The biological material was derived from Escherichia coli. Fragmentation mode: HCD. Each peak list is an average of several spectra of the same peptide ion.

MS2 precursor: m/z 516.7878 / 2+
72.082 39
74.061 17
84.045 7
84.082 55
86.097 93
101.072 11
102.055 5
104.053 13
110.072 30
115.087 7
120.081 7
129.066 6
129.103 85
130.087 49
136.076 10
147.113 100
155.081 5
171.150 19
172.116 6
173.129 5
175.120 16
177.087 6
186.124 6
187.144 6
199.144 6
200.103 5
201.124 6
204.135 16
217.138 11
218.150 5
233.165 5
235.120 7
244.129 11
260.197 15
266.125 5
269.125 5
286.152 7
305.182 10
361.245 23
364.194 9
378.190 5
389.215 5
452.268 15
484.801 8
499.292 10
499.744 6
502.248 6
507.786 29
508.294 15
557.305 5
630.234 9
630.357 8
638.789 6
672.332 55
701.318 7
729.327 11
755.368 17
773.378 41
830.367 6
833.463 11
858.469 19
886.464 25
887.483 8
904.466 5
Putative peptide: ERTGLDTLK, 99%
Mods: none; Elemental formula: C43H77N13O16; Calculated monoisotopic mass: 1031.5611 Da; Explained intensity: 64%; Backbone bonds with an ion: 6 of 8; Species: Escherichia coli; Order not fixed by the main ion series: T3-L5
What each peak is:
74.061 imm(T)
84.045 imm(E-H2O)
84.082 imm(K-NH3)
86.097 imm(L/I)
102.055 a1
129.103 y1-H2O
130.087 y1-NH3
147.113 y1
260.197 y2
269.125 b2-NH3
286.152 b2
361.245 y3
378.190 b7-H2O++
452.268 y8++
507.786 prec-H2O++
508.294 prec-H2O++ isotope
557.305 b5
672.332 b6
755.368 b7-H2O
773.378 b7
858.469 a8
886.464 b8